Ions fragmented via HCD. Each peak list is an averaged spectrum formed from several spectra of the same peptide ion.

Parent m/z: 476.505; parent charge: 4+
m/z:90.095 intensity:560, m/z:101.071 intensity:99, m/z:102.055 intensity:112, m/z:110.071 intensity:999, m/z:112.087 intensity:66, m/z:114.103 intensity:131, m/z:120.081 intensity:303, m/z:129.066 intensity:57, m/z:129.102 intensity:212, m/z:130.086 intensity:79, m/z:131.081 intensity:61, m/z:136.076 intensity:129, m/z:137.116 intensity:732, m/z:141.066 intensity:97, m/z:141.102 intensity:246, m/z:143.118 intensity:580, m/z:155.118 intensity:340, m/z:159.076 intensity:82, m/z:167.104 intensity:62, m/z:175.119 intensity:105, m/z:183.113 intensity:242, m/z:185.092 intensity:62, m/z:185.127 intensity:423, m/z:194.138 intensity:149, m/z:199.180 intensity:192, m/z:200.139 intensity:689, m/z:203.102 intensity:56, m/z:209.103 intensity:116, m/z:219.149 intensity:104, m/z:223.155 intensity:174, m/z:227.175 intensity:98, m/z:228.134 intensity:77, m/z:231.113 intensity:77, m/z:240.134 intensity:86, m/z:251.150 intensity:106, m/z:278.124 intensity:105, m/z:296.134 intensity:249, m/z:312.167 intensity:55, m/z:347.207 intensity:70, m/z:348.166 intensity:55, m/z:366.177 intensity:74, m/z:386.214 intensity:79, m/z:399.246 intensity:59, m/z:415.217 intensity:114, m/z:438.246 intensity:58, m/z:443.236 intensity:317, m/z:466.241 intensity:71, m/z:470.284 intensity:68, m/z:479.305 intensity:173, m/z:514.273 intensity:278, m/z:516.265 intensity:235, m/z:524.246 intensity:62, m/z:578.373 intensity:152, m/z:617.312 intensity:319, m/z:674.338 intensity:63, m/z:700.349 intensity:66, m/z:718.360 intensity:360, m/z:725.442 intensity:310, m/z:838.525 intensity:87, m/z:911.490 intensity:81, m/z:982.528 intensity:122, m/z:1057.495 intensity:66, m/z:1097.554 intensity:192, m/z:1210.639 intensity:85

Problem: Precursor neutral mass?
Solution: It is 1901.991 Da, since (m/z − 1.00728) × 4 gives that value.

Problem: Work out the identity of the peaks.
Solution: 110.071 = imm(H), 200.139 = a2, 185.127 = y1, 718.360 = y6, 617.312 = y5, 296.134 = int(SAH), 516.265 = y4, 1097.554 = y10, 982.528 = y9, 415.217 = y3, 102.055 = imm(E), 278.124 = int(SAH-H2O), 1210.639 = y11, 911.490 = y8, 228.134 = b2, 366.177 = int(HID), 700.349 = y6-H2O

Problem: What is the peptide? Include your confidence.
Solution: NIGISAHIDAGK[Label:13C(6)15N(2)]TTTTER[Label:13C(6)15N(4)]
Confidence: 0.99